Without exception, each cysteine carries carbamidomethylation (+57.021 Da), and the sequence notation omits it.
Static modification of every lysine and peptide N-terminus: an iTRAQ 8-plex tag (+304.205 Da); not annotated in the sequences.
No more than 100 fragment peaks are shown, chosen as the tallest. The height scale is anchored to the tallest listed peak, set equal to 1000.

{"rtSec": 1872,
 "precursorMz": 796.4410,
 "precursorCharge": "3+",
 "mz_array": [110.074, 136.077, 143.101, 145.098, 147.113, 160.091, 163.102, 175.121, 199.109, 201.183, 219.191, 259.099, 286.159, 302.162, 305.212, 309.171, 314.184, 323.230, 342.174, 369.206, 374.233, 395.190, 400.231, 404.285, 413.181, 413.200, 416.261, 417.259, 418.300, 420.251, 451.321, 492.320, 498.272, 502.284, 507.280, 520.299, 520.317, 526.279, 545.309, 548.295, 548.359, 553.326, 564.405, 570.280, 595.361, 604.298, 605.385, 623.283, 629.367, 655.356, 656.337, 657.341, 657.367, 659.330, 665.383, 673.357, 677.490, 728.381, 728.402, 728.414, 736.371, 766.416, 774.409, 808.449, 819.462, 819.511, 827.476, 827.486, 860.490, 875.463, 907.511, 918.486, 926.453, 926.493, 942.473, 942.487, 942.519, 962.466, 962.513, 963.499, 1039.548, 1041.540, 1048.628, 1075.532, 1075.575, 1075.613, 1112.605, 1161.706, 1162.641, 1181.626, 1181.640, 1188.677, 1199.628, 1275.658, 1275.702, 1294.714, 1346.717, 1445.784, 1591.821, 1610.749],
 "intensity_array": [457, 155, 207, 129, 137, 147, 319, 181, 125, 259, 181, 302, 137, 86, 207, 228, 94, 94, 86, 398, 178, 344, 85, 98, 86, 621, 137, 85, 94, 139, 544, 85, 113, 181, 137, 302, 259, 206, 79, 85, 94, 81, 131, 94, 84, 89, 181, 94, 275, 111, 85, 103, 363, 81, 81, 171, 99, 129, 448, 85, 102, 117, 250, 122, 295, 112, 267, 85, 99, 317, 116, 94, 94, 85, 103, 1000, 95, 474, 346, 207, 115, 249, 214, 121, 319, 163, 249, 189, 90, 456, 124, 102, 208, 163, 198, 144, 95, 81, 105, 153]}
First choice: SQHAVDVASLLSTTQELQR [near certain]
Mods: only the fixed ones
Elemental formula: C94[13C]7H171N30[15N]O35
Theoretical neutral mass: 2386.2759 Da
Explained intensity: 36%
Bonds covered: 15 of 18
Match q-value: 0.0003
Stretches of unproven order: S1-Q2, L11-S12, L17-Q18
Annotated peaks: imm H = 110.07, y1 = 175.12, whole tag = 305.21, y3 = 416.26, b2-H2O = 502.28, b2 = 520.30, y4 = 545.31, b8-NH3^2 = 548.30, a3 = 629.37, y5-H2O = 655.36, y5-NH3 = 656.34, b3 = 657.37, y5 = 673.36, b4 = 728.40, y6 = 774.41, b5 = 827.48, y7 = 875.46, b6 = 942.49, y9 = 1075.58, b8 = 1112.61, b9-H2O = 1181.63, y10 = 1188.68, b9 = 1199.63, y11 = 1275.70, b10-H2O = 1294.71, y12 = 1346.72, y13 = 1445.78

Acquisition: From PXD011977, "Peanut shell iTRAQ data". The sample material stems from Arachis hypogaea. The sample: run type: fraction series; material: shell; extract: high-pH reversed-phase peptide fraction; itraq channels: mixed treatment conditions. The sample was digested using trypsin. The instrument in this experiment was TripleTOF 5600.